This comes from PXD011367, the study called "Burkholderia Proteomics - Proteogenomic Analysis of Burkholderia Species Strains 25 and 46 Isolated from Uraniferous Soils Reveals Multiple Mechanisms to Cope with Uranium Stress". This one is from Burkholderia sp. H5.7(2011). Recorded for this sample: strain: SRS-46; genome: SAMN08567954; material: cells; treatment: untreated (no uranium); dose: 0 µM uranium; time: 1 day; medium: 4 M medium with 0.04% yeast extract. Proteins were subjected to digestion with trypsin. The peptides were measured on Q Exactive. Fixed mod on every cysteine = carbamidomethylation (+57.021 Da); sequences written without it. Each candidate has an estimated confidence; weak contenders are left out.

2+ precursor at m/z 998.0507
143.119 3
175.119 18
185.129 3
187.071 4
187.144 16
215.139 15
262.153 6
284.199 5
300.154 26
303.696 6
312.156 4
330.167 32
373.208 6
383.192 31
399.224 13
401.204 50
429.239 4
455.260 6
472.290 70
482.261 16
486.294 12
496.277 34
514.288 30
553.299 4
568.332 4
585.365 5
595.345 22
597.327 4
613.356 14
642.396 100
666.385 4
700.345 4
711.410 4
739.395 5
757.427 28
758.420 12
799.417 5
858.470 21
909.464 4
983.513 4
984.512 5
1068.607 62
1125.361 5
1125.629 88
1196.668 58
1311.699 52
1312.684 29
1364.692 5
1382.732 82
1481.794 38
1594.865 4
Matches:
  TLDALVADAGPITN(deam)GIPLSR (prob. 0.99)
Mods: deamidation on N14; Elemental formula: C87H147N23O30; Error: +9.2 ppm; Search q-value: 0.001; Protein match: Phosphate starvation-inducible protein PhoH (WI38_02560, A0A102NEF8); Residues whose order the peaks leave open: T1-L2, P11-I12, G15-I16, P17-L18
Annotated peaks: 175.119 y1, 185.129 internal AL, 187.071 internal DA, 187.144 a2, 215.139 b2, 262.153 y2, 284.199 internal ALV, 300.154 internal LDA, 312.156 b3-H2O, 330.167 b3, 373.208 a4, 383.192 b4-H2O, 399.224 internal DALV, 401.204 b4, 455.260 y4-NH3, 472.290 y4, 486.294 a5, 496.277 b5-H2O, 514.288 b5, 585.365 a6, 595.345 b6-H2O, 597.327 internal PITN(deam)GI, 613.356 b6, 642.396 y6, 666.385 b7-H2O, 757.427 y7, 799.417 b8, 858.470 y8, 909.464 b10-H2O, 1068.607 y10, 1125.629 y11, 1196.668 y12, 1311.699 y13, 1382.732 y14, 1481.794 y15, 1594.865 y16